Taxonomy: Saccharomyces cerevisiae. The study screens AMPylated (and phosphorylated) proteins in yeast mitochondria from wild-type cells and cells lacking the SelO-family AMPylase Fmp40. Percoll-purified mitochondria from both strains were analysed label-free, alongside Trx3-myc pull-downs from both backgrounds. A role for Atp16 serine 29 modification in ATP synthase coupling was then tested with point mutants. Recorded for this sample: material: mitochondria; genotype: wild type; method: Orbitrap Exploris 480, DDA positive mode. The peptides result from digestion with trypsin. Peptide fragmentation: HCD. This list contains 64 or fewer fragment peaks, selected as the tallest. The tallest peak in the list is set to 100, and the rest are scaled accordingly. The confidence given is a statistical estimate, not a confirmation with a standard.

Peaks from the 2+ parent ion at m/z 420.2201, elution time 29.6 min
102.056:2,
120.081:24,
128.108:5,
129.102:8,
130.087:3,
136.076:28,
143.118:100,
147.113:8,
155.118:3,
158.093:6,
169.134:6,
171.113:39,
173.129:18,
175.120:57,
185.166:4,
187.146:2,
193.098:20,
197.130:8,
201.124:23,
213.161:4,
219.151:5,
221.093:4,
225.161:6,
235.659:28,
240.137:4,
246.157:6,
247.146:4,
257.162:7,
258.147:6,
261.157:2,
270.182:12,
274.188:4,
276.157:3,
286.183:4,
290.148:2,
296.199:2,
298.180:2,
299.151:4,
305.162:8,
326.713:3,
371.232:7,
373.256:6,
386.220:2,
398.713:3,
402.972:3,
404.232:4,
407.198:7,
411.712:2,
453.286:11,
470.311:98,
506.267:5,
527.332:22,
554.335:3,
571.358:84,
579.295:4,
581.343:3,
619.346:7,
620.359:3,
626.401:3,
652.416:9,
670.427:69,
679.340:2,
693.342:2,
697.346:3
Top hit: GYLVMEK, good
Mods: none; Precursor mass error: -0.3 ppm; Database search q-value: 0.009; From protein: Large ribosomal subunit protein uL15m (MRPL10, P36520); Species: Saccharomyces cerevisiae; Residues the ladder does not order: G1-Y2
Peak annotations:
147.113  y1
276.157  y2
407.198  y3
506.267  y4
619.346  y5
221.093  b2
129.102  y1-18
130.087  y1-17
258.147  y2-18
193.098  a2
411.712  precursor-17(2+)
102.056  immonium E
136.076  immonium Y